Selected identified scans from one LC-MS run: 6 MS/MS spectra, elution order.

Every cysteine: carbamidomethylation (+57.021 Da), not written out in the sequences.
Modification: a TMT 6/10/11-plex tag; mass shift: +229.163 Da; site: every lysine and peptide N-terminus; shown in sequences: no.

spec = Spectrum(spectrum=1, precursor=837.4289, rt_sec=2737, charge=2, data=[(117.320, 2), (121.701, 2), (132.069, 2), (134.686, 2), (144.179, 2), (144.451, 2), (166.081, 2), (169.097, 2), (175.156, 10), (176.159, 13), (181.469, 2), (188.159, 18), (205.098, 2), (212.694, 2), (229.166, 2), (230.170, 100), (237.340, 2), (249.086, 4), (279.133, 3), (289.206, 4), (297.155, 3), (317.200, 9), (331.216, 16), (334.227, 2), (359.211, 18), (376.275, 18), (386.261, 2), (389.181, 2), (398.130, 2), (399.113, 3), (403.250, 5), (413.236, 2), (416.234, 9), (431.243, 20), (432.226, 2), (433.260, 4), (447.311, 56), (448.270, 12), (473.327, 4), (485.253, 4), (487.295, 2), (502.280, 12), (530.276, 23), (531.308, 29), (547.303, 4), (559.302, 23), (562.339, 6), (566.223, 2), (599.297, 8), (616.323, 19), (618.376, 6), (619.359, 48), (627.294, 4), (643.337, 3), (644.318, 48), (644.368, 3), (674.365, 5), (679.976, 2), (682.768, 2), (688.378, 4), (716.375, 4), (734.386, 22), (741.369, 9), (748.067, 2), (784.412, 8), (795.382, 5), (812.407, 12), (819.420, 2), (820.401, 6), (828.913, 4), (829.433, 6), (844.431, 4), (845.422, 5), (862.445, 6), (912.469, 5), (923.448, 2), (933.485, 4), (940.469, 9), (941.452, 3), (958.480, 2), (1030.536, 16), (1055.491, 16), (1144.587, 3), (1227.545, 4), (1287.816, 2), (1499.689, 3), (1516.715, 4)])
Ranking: {"EGNNPAENGDAK": "confident"}
Mass error: +0.6 ppm
Share of listed intensity explained: 61%
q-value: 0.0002
Marked peaks:
| m/z | ion |
|---|---|
| 169.097 | internal PA |
| 230.170 | intact tag |
| 331.216 | a1 |
| 359.211 | b1 |
| 376.275 | y1 |
| 416.234 | b2 |
| 447.311 | y2 |
| 502.280 | a3 |
| 530.276 | b3 |
| 562.339 | y3 |
| 616.323 | a4 |
| 619.359 | y4 |
| 627.294 | b4-NH3 |
| 644.318 | b4 |
| 716.375 | y5-NH3 |
| 741.369 | b5 |
| 784.412 | a6 |
| 795.382 | b6-NH3 |
| 812.407 | b6 |
| 828.913 | prec-NH3++ |
| 844.431 | y6-H2O |
| 845.422 | y6-NH3 |
| 862.445 | y6 |
| 923.448 | b7-H2O |
| 933.485 | y7 |
| 941.452 | b7 |
| 1030.536 | y8 |
| 1055.491 | b8 |
| 1144.587 | y9 |
| 1227.545 | b10 |

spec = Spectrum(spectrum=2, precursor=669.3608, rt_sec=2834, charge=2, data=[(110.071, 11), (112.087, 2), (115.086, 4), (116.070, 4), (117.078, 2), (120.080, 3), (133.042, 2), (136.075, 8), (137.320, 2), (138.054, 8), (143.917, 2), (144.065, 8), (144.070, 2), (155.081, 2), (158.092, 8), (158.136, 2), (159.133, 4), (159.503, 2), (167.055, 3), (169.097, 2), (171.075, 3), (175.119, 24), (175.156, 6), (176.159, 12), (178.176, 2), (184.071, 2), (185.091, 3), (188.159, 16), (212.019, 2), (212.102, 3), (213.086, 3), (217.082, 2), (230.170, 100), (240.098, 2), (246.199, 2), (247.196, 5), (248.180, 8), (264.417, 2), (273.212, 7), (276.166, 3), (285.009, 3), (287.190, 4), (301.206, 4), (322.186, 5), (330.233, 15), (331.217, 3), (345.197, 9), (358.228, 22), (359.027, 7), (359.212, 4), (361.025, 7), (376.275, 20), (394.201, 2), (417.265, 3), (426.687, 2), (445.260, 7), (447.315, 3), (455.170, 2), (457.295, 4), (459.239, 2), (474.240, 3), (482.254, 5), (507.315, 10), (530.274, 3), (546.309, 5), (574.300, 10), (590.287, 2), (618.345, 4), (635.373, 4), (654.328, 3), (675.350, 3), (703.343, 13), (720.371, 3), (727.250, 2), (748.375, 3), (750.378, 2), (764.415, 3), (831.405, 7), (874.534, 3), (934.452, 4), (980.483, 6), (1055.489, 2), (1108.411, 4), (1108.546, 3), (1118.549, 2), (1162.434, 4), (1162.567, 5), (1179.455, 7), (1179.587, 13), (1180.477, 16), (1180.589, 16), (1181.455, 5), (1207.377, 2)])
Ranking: {"QSEEQMK": "confident"}
Mass error: +0.6 ppm
Share of listed intensity explained: 39%
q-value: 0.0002
Marked peaks:
| m/z | ion |
|---|---|
| 230.170 | intact tag |
| 330.233 | a1 |
| 358.228 | b1 |
| 376.275 | y1 |
| 417.265 | a2 |
| 445.260 | b2 |
| 507.315 | y2 |
| 546.309 | a3 |
| 574.300 | b3 |
| 618.345 | y3-NH3 |
| 635.373 | y3 |
| 675.350 | a4 |
| 703.343 | b4 |
| 764.415 | y4 |
| 831.405 | b5 |
| 980.483 | y6 |

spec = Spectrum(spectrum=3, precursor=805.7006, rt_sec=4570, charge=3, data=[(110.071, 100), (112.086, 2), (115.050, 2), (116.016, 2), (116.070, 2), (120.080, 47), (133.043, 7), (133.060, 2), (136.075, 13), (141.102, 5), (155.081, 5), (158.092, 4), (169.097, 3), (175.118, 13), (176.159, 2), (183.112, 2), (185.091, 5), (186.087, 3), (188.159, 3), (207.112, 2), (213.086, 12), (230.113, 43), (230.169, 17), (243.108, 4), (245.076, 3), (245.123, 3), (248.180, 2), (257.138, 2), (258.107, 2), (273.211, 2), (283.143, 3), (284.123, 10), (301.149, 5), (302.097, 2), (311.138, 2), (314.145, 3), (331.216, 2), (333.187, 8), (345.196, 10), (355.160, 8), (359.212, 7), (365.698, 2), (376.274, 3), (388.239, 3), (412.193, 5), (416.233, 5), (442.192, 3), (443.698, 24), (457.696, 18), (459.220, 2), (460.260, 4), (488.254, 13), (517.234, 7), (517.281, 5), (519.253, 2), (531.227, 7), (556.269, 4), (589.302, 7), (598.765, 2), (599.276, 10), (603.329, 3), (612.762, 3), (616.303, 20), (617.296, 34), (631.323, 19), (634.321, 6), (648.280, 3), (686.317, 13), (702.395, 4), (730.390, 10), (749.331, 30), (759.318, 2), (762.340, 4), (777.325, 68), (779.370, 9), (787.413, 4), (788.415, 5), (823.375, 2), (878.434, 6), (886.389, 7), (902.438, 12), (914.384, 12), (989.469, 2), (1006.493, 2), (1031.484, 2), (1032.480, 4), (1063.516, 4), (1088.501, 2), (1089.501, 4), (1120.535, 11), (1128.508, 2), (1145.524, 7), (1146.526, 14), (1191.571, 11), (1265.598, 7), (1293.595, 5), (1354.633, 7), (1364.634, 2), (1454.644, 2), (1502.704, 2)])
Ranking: {"EEECHFYAGGQVYPGEASR": "confident"}
Mass error: -0.0 ppm
Share of listed intensity explained: 64%
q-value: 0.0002
Marked peaks:
| m/z | ion |
|---|---|
| 110.071 | imm. H |
| 112.086 | imm. R-NH3 |
| 115.050 | internal GG |
| 120.080 | imm. F |
| 133.043 | imm. C(cam) |
| 136.075 | imm. Y |
| 155.081 | internal PG |
| 158.092 | y1-NH3 |
| 175.118 | y1 |
| 186.087 | internal GQ |
| 230.169 | intact tag |
| 243.108 | internal GGQ |
| 245.123 | y2-NH3 |
| 258.107 | internal GEA |
| 283.143 | internal FY-CO |
| 284.123 | internal PGE |
| 311.138 | internal FY |
| 314.145 | internal AGGQ |
| 331.216 | a1 |
| 333.187 | y3 |
| 355.160 | internal PGEA |
| 359.212 | b1 |
| 442.192 | internal PGEAS |
| 457.696 | b5++ |
| 460.260 | a2 |
| 488.254 | b2 |
| 519.253 | y5 |
| 531.227 | b6++ |
| 589.302 | a3 |
| 612.762 | b7++ |
| 616.303 | y6 |
| 617.296 | b3 |
| 648.280 | b8++ |
| 749.331 | a4 |
| 759.318 | b4-H2O |
| 762.340 | y7-NH3 |
| 777.325 | b4 |
| 779.370 | y7 |
| 878.434 | y8 |
| 886.389 | a5 |
| 914.384 | b5 |
| 989.469 | y9-NH3 |
| 1006.493 | y9 |
| 1063.516 | y10 |
| 1120.535 | y11 |
| 1191.571 | y12 |
| 1354.633 | y13 |

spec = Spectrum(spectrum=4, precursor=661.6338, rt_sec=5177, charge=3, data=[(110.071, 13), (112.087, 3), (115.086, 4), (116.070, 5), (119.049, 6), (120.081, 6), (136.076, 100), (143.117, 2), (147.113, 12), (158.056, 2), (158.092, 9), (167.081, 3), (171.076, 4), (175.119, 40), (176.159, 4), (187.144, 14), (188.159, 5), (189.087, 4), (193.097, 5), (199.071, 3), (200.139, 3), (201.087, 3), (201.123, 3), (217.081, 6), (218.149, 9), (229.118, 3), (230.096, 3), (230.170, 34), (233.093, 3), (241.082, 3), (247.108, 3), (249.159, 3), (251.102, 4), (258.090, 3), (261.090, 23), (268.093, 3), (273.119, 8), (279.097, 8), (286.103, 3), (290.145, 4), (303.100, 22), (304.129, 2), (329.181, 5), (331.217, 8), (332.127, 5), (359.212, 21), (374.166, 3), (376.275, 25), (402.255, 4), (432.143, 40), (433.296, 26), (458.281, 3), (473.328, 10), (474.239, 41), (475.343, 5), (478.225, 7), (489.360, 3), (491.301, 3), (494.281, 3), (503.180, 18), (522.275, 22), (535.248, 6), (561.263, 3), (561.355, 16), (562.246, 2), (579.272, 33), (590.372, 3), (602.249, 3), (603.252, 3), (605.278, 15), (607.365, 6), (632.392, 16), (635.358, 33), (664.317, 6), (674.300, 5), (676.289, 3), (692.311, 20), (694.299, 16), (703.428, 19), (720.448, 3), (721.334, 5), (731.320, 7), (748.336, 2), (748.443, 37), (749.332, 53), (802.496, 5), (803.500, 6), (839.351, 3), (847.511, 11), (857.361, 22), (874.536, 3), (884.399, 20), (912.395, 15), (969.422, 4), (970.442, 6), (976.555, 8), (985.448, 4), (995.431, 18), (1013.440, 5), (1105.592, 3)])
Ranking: {"EDMSGYTIYDTSTDR": "confident"}
Mass error: +0.9 ppm
Share of listed intensity explained: 52%
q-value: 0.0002
Marked peaks:
| m/z | ion |
|---|---|
| 112.087 | imm. R-NH3 |
| 136.076 | imm. Y |
| 158.092 | y1-NH3 |
| 171.076 | internal TS-H2O |
| 175.119 | y1 |
| 189.087 | internal TS |
| 199.071 | internal DT-H2O |
| 217.081 | internal DT |
| 230.170 | intact tag |
| 251.102 | internal YD-CO |
| 273.119 | y2-NH3 |
| 279.097 | internal YD |
| 290.145 | y2 |
| 331.217 | a1 |
| 359.212 | b1 |
| 374.166 | y3-NH3 |
| 474.239 | b2 |
| 478.225 | y4 |
| 561.263 | y5-H2O |
| 562.246 | y5-NH3 |
| 579.272 | y5 |
| 605.278 | b3 |
| 664.317 | a4 |
| 674.300 | b4-H2O |
| 676.289 | y6-H2O |
| 692.311 | b4 |
| 694.299 | y6 |
| 721.334 | a5 |
| 731.320 | b5-H2O |
| 749.332 | b5 |
| 839.351 | y7-H2O |
| 857.361 | y7 |
| 884.399 | a6 |
| 912.395 | b6 |
| 970.442 | y8 |
| 985.448 | a7 |
| 995.431 | b7-H2O |
| 1013.440 | b7 |

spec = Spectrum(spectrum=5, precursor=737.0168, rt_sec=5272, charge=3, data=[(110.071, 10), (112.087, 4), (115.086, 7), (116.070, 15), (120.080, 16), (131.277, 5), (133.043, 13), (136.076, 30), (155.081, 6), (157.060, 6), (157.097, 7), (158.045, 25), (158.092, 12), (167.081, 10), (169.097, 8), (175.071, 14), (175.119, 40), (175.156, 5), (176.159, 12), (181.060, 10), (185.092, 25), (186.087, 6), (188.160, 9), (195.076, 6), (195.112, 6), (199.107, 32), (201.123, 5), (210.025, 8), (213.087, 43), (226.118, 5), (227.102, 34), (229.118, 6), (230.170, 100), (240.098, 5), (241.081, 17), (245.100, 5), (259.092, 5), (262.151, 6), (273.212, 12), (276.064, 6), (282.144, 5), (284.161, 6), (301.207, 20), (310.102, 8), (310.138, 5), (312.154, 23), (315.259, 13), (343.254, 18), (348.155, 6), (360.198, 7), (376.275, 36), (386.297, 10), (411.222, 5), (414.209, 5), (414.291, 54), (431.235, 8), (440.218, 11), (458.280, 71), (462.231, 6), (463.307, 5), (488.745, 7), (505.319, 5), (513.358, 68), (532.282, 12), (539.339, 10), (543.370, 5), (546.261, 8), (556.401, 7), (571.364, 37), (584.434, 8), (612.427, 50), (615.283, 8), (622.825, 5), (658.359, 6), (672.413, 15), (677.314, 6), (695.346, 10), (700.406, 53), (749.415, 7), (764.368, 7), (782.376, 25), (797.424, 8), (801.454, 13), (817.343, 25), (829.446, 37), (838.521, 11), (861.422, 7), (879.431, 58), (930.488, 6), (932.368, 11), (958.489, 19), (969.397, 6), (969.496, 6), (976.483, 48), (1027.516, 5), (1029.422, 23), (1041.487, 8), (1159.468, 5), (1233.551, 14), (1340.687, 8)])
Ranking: {"IDLEEECDPPSYTAGQR": "confident"}
Mass error: +3.5 ppm
Share of listed intensity explained: 45%
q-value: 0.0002
Marked peaks:
| m/z | ion |
|---|---|
| 112.087 | imm. R-NH3 |
| 133.043 | imm. C(cam) |
| 136.076 | imm. Y |
| 158.092 | y1-NH3 |
| 175.119 | y1 |
| 230.170 | intact tag |
| 282.144 | internal PPS |
| 310.138 | internal DPP |
| 315.259 | a1 |
| 343.254 | b1 |
| 348.155 | internal PSY |
| 360.198 | y3 |
| 414.209 | y4-NH3 |
| 431.235 | y4 |
| 440.218 | y8++ |
| 458.280 | b2 |
| 488.745 | y9++ |
| 532.282 | y5 |
| 543.370 | a3 |
| 546.261 | y10++ |
| 571.364 | b3 |
| 672.413 | a4 |
| 695.346 | y6 |
| 700.406 | b4 |
| 764.368 | y7-H2O |
| 782.376 | y7 |
| 801.454 | a5 |
| 829.446 | b5 |
| 861.422 | y8-H2O |
| 879.431 | y8 |
| 958.489 | b6 |
| 976.483 | y9 |
| 1233.551 | b8 |

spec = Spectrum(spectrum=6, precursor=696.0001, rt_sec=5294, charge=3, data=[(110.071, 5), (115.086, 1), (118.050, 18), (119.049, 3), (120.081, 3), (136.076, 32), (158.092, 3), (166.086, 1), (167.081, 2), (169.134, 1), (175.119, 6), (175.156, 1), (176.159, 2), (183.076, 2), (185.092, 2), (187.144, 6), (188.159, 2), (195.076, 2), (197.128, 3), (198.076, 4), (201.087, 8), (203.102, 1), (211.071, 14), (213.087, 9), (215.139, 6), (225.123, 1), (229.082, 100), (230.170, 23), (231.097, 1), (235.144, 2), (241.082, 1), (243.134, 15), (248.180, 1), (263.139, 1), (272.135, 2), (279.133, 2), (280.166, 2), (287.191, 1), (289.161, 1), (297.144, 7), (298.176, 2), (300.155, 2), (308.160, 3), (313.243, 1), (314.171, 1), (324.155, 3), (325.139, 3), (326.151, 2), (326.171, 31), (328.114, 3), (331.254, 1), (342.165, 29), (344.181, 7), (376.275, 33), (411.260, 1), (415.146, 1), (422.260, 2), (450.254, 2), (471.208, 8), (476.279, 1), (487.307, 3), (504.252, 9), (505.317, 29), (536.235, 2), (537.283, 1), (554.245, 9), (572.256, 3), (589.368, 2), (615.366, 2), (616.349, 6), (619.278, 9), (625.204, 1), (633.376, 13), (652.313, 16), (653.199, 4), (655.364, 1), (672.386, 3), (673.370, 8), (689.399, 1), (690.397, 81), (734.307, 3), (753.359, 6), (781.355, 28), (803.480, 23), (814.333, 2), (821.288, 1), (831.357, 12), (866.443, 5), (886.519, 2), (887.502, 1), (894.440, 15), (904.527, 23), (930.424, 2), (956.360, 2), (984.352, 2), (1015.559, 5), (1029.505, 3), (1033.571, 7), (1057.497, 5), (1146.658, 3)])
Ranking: {"GYSDEIYVVPDDSQNR": "confident"}
Mass error: -3.3 ppm
Share of listed intensity explained: 24%
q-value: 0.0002
Marked peaks:
| m/z | ion |
|---|---|
| 136.076 | imm. Y |
| 158.092 | y1-NH3 |
| 175.119 | y1 |
| 230.170 | intact tag |
| 272.135 | y2-NH3 |
| 287.191 | b1 |
| 289.161 | y2 |
| 422.260 | a2 |
| 450.254 | b2 |
| 504.252 | y4 |
| 537.283 | b3 |
| 619.278 | y5 |
| 652.313 | b4 |
| 734.307 | y6 |
| 753.359 | a5 |
| 781.355 | b5 |
| 814.333 | y7-NH3 |
| 831.357 | y7 |
| 866.443 | a6 |
| 894.440 | b6 |
| 930.424 | y8 |
| 1029.505 | a7 |
| 1057.497 | b7 |

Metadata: The sample analysed here came from Homo sapiens. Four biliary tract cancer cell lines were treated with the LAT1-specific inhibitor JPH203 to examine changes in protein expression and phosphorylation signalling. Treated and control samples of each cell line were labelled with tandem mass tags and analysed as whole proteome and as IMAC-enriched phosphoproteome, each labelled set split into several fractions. Conditions of this sample: strain: KKU-100; material: biliary tract cancer cells; extract: whole proteome. The peptides result from digestion with trypsin. The instrument in this experiment was Q Exactive.